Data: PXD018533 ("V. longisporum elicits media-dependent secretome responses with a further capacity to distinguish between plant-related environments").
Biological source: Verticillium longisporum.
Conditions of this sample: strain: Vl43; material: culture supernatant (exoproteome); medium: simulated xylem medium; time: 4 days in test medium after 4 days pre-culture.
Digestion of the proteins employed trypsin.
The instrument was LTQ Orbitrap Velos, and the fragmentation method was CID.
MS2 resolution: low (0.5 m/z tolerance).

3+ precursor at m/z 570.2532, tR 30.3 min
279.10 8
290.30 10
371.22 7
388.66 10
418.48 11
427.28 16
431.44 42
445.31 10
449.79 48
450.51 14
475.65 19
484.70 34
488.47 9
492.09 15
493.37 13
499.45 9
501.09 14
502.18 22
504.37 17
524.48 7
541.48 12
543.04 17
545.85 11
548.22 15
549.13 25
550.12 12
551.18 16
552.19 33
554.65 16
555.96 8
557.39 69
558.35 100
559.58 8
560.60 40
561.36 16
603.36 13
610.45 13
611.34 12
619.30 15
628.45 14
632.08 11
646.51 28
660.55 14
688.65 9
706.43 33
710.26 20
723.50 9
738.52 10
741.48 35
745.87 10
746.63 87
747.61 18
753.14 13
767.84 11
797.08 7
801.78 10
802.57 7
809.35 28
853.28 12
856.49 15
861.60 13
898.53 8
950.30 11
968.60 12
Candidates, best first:
  ERGGDLLDM(ox)SDDVDR (99%)
Mass error: +0.5 ppm
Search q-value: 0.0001
Precursor neutral mass: 1707.738 Da
Peak assignments:
279.10 8 none
290.30 10 y2
371.22 7 none
388.66 10 none
418.48 11 none
427.28 16 y7²⁺
431.44 42 none
445.31 10 none
449.79 48 none
450.51 14 none
475.65 19 none
484.70 34 y8²⁺
488.47 9 none
492.09 15 none
493.37 13 none
499.45 9 none
501.09 14 none
502.18 22 none
504.37 17 y4
524.48 7 none
541.48 12 y9²⁺
543.04 17 none
545.85 11 b10²⁺
548.22 15 none
549.13 25 none
550.12 12 none
551.18 16 none
552.19 33 none
554.65 16 none
555.96 8 none
557.39 69 none
558.35 100 none
559.58 8 none
560.60 40 none
561.36 16 none
603.36 13 b11²⁺
610.45 13 b6-H2O
611.34 12 none
619.30 15 y5
628.45 14 b6
632.08 11 none
646.51 28 none
660.55 14 none
688.65 9 none
706.43 33 y6
710.26 20 none
723.50 9 none
738.52 10 none
741.48 35 b7
745.87 10 none
746.63 87 none
747.61 18 none
753.14 13 none
767.84 11 b14²⁺
797.08 7 none
801.78 10 none
802.57 7 none
809.35 28 none
853.28 12 y7
856.49 15 b8
861.60 13 none
898.53 8 none
950.30 11 none
968.60 12 y8